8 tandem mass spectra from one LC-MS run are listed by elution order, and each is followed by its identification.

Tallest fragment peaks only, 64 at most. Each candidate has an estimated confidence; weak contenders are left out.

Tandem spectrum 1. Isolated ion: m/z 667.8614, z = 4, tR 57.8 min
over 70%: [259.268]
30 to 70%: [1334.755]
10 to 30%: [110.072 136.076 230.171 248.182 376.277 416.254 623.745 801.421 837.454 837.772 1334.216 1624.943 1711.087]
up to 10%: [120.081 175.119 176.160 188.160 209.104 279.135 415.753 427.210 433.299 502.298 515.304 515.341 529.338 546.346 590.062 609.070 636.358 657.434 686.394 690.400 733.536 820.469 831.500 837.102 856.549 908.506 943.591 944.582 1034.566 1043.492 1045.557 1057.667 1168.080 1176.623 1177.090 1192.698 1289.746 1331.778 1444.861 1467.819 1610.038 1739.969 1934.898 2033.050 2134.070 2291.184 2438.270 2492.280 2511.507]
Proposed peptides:
* (tmt)-FTGTYEDYLRENTDK(tmt)K(tmt) picked at isotope +1	very likely, 90%
Theoretical neutral mass: 2666.4160 Da
Species: Bacillus subtilis
Residues the ladder does not order: T2-T4, Y5-E6, Y8-R10, E11-D14
Ion assignments: imm F = 120.081, imm Y = 136.076, whole tag = 230.171, y1 = 376.277, b4 = 636.358, y2 = 733.536, b7 = 1043.492, y6 = 1192.698, y7-NH3 = 1331.778, precursor²⁺ = 1334.216, y8-NH3 = 1444.861, y9 = 1624.943, y10 = 1739.969, b14 = 1934.898, y15 = 2291.184

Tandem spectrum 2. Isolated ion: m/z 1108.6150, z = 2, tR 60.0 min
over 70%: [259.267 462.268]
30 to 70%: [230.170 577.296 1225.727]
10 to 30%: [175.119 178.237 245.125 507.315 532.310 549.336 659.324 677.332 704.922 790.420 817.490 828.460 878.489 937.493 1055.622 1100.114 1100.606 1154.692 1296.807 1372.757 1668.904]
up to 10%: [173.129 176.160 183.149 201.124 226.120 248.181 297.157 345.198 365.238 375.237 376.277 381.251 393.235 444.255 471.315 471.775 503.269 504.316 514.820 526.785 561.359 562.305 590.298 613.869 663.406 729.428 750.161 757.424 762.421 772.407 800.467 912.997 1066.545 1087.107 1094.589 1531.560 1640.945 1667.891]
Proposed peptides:
* (tmt)-YRPQAPIVAVTVN(deam)DSISR	very likely, 90%
Theoretical neutral mass: 2215.2164 Da
Precursor error: -0.4 ppm
Species: Bacillus subtilis
Residues the ladder does not order: P3-I7, V10-N13, I16-S17
Ion assignments: internal VT-CO = 173.129, y1 = 175.119, internal VT = 201.124, internal PQ = 226.120, whole tag = 230.170, y2-NH3 = 245.125, internal PQA = 297.157, a1 = 365.238, y3 = 375.237, internal APIV = 381.251, b1 = 393.235, y4-H2O = 444.255, y4 = 462.268, b2-NH3 = 532.310, b2 = 549.336, y5 = 577.296, b4-NH3 = 757.424, b5-NH3 = 828.460, b15-NH3²⁺ = 912.997, b7 = 1055.622, precursor-NH3²⁺ = 1100.114, precursor-NH3²⁺+i = 1100.606, b8 = 1154.692, b9 = 1225.727, y16 = 1667.891

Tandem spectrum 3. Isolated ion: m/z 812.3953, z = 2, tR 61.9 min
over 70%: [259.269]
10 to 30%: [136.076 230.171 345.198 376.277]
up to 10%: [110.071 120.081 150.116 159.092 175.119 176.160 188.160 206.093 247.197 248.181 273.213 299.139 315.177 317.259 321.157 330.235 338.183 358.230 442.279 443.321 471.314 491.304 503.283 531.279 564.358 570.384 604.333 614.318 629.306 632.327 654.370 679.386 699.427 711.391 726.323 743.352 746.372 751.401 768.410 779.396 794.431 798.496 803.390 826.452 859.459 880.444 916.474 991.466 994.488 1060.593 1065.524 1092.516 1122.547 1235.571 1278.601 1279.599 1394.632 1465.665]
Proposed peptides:
* (tmt)-DWTFTNAGYYR picked at isotope +1	near certain, 99%
Theoretical neutral mass: 1621.7728 Da
Species: Bacillus subtilis
Residues the ladder does not order: none
Ion assignments: imm F = 120.081, imm Y = 136.076, imm W = 159.092, y1 = 175.119, whole tag = 230.171, y2-NH3 = 321.157, y2 = 338.183, b1 = 345.198, a2 = 503.283, b2 = 531.279, a3 = 604.333, b3-H2O = 614.318, y5 = 629.306, b3 = 632.327, y6-NH3 = 726.323, y6 = 743.352, a4 = 751.401, b4 = 779.396, precursor-NH3²⁺ = 803.390, b5 = 880.444, y8 = 991.466, b6 = 994.488, b7 = 1065.524, y9 = 1092.516, b8 = 1122.547, y10 = 1278.601, y10+i = 1279.599

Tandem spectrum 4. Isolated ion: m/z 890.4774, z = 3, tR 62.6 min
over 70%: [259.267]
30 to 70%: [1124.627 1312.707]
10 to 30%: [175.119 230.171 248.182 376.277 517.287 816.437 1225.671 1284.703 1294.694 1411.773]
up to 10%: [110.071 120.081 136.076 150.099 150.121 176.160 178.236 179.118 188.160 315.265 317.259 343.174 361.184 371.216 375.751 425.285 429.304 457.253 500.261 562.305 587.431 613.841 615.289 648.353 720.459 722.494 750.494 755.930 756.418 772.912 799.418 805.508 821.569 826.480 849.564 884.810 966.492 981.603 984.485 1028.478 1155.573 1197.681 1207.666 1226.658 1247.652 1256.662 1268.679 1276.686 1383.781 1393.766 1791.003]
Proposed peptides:
* (tmt)-K(tmt)YVC(cam)DTSVVLNDALDEGRR picked at isotope +1	near certain, 99%
Theoretical neutral mass: 2667.4056 Da
Species: Bacillus subtilis
Residues the ladder does not order: C4-D5, L10-D12, A13-D15, E16-R18
Ion assignments: imm Y = 136.076, y1 = 175.119, whole tag = 230.171, internal EGR = 343.174, y3-NH3 = 371.216, b2²⁺ = 375.751, b3²⁺ = 425.285, y4-NH3 = 500.261, y4 = 517.287, b1 = 587.431, y5-NH3 = 615.289, a2 = 722.494, b2 = 750.494, b9²⁺ = 755.930, y14²⁺ = 772.912, y7 = 816.437, a3 = 821.569, b3 = 849.564, y9-NH3 = 1028.478, b5 = 1124.627, a6 = 1197.681, b6-H2O = 1207.666, b6 = 1225.671, b18²⁺ = 1247.652, a7 = 1284.703, b7-H2O = 1294.694, b7 = 1312.707, a8 = 1383.781, b8-H2O = 1393.766, b8 = 1411.773

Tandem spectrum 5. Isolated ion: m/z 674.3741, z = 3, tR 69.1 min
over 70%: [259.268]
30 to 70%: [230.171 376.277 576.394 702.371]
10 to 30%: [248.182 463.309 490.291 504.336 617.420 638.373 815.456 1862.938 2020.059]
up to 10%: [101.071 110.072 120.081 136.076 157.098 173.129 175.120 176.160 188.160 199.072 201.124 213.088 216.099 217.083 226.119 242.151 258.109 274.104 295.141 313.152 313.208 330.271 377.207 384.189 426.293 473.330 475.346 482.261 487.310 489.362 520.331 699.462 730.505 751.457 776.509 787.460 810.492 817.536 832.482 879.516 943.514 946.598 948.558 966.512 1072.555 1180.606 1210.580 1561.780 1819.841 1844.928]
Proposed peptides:
* (tmt)-M(ox)LPDLQEGDTVLSK(tmt) picked at isotope +1	near certain, 99%
Theoretical neutral mass: 2019.0964 Da
Species: Bacillus subtilis
Residues the ladder does not order: P3-D4, G8-D9, T10-V11
Ion assignments: imm Q = 101.071, whole tag = 230.171, internal GDT = 274.104, y1 = 376.277, b1 = 377.207, b2-CH4SO = 426.293, y2 = 463.309, b2 = 490.291, y3 = 576.394, b4-CH4SO = 638.373, b4 = 702.371, b5-CH4SO = 751.457, y5 = 776.509, a5 = 787.460, b5 = 815.456, b6-CH4SO = 879.516, b6 = 943.514, y7 = 948.558, b7 = 1072.555, b9-CH4SO = 1180.606

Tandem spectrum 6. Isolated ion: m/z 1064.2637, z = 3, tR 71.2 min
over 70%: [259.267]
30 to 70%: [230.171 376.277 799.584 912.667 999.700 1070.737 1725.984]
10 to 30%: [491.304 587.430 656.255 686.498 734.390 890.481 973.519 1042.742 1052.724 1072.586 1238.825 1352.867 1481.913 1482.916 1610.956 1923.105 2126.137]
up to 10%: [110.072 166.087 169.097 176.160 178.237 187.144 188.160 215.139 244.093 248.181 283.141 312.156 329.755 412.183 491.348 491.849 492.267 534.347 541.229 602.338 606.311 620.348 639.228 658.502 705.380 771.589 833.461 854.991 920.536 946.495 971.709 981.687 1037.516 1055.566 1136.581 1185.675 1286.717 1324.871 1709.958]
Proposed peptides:
* (tmt)-K(tmt)VIISAPANEEDITIVM(ox)GVNEDK(tmt) picked at isotope +2	near certain, 99%
Theoretical neutral mass: 3187.7619 Da
Species: Bacillus subtilis
Residues the ladder does not order: P7-A8, I13-I15
Ion assignments: internal AP = 169.097, internal IT-CO = 187.144, internal IT = 215.139, whole tag = 230.171, internal NE = 244.093, internal PAN = 283.141, y1 = 376.277, internal PANE = 412.183, y2 = 491.304, b5-H2O²⁺ = 491.348, b5-H2O²⁺+i = 491.849, internal PANEE = 541.229, b1 = 587.430, y3-H2O = 602.338, y3 = 620.348, internal PANEED = 656.255, a2 = 658.502, b2 = 686.498, y4 = 734.390, a3 = 771.589, b3 = 799.584, y5 = 833.461, y6 = 890.481, b4 = 912.667, a5 = 971.709, y7-CH4SO = 973.519, b5-H2O = 981.687, b5 = 999.700, y7 = 1037.516, a6 = 1042.742, b6-H2O = 1052.724, b6 = 1070.737, y8-CH4SO = 1072.586, y8 = 1136.581, y9-CH4SO = 1185.675, b8 = 1238.825, y10-CH4SO = 1286.717, a9 = 1324.871, b9 = 1352.867, b10 = 1481.913, b10+i = 1482.916, b11 = 1610.956, b12 = 1725.984, b14-NH3 = 1923.105

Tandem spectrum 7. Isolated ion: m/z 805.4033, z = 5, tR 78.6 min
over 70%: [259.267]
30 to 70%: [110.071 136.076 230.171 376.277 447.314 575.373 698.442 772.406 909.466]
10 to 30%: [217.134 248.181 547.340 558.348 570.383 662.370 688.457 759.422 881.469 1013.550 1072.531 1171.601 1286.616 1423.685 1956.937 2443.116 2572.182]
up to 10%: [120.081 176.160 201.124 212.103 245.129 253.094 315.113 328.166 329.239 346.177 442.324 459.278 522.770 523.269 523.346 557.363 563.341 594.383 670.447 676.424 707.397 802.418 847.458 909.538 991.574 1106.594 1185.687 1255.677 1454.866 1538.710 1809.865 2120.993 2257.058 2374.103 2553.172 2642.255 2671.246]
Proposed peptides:
* (tmt)-EAGLGDHYVN(deam)HDSALFYHNAAGVPFTASYIQAK(tmt)	very likely, 90%
Theoretical neutral mass: 4022.0005 Da
Precursor error: -5.1 ppm
Species: Bacillus subtilis
Residues the ladder does not order: E1-D6, S13-L15, Y17-H18, N19-Y29
Ion assignments: imm H = 110.071, imm F = 120.081, imm Y = 136.076, internal PF-CO = 217.134, whole tag = 230.171, internal PF = 245.129, internal DH = 253.094, internal PFT-H2O = 328.166, internal PFT = 346.177, y1 = 376.277, y2 = 447.314, a3 = 459.278, y3-H2O = 557.363, y3-NH3 = 558.348, y3 = 575.373, y4-H2O = 670.447, y4 = 688.457, b6 = 772.406, a7 = 881.469, b7 = 909.466, y7-H2O = 991.574, b8 = 1072.531, b9 = 1171.601, b10 = 1286.616, b11 = 1423.685, b12 = 1538.710, b15 = 1809.865, b16 = 1956.937, b18 = 2257.058, b22-NH3 = 2553.172

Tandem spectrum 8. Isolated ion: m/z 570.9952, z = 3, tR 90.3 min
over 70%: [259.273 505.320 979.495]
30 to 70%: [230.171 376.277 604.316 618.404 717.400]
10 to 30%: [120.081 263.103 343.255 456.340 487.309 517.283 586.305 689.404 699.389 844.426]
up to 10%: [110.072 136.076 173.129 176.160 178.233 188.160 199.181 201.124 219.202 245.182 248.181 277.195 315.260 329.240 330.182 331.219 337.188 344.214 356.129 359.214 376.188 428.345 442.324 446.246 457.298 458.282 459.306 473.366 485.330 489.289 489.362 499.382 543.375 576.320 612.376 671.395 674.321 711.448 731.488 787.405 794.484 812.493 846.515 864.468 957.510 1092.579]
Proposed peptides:
* (tmt)-ESASIFDLIEK(tmt) picked at isotope +1	near certain, 99%
Theoretical neutral mass: 1708.9653 Da
Species: Bacillus subtilis
Residues the ladder does not order: none
Ion assignments: imm F = 120.081, internal SI-CO = 173.129, internal SI = 201.124, whole tag = 230.171, internal FD = 263.103, a1 = 331.219, b1 = 359.214, internal IFD = 376.188, y1 = 376.277, b2 = 446.246, y2-H2O = 487.309, a3 = 489.289, y2 = 505.320, b3 = 517.283, a4 = 576.320, b4-H2O = 586.305, b4 = 604.316, y3 = 618.404, a5 = 689.404, b5-H2O = 699.389, b5 = 717.400, y4 = 731.488, y5 = 846.515, b6 = 864.468, b7 = 979.495, b8 = 1092.579

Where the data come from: Species of origin: Bacillus subtilis PY79. Recorded for this sample: strain: PY79; material: mature spores; extract: high pH reversed-phase peptide fraction; fraction: 4. The protease here was trypsin. Measurements were performed with Orbitrap Fusion as the instrument.